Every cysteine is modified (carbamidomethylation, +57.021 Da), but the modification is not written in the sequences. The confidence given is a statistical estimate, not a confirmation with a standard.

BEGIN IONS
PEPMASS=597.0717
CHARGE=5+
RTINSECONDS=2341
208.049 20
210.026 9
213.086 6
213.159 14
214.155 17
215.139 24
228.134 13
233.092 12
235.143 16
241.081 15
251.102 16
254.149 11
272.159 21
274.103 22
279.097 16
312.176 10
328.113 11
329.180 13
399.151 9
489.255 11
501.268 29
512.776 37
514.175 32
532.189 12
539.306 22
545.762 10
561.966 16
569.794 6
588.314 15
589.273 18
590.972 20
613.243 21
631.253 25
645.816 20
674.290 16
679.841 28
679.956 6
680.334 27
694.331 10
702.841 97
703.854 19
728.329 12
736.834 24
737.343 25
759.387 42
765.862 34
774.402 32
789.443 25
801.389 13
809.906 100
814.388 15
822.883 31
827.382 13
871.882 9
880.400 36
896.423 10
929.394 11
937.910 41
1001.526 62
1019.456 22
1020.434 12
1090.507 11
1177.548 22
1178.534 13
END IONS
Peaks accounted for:
- 312.176: y2 +HR
- 539.306: y4 +QV
- 789.443: y6 +HI
- 1001.526: y8 +PD
- 501.268: y8 2+
- 569.794: y9 2+ +H
- 679.841: y11 2+ +YG
- 737.343: y12 2+ +D
- 765.862: y13 2+ +G
- 822.883: y14 2+ +N
- 880.400: y15 2+ +D
- 937.910: y16 2+ +D
- 1019.456: y17 2+ +Y
- 679.956: y17 3+
- 532.189: b5
- 631.253: b6 +V
- 814.388: y14-NH3 2+
- 871.882: y15-NH3 2+
- 929.394: y16-NH3 2+
- 241.081: b2-H2O
- 328.113: b3-H2O
- 399.151: b4-H2O
- 514.175: b5-H2O
- 613.243: b6-H2O
- 827.382: b8-H2O
- 274.103: int SAD
Proposed peptide: EESADVLTVYDDNGDYGHPDHIQVHR
How sure: 99%
Mods: none; Formula: C127H185N37O47; Calculated mass: 2980.3224 Da; Explained intensity: 41%; Protein match: LmbE family protein (RAM_35985, A0A9R0P3Q7); Location: 116-141; Protein's organism: Amycolatopsis mediterranei; Neutral mass: 2980.322 Da; Residues whose order the peaks leave open: E1-D5, L7-V9, Y16-G17, P19-D20, H21-I22, Q23-V24, H25-R26

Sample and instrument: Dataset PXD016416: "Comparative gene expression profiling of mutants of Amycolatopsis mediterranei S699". organism=Amycolatopsis mediterranei S699. Sample details: material: cells. Protein digestion was performed with trypsin. Instrument | Q Exactive.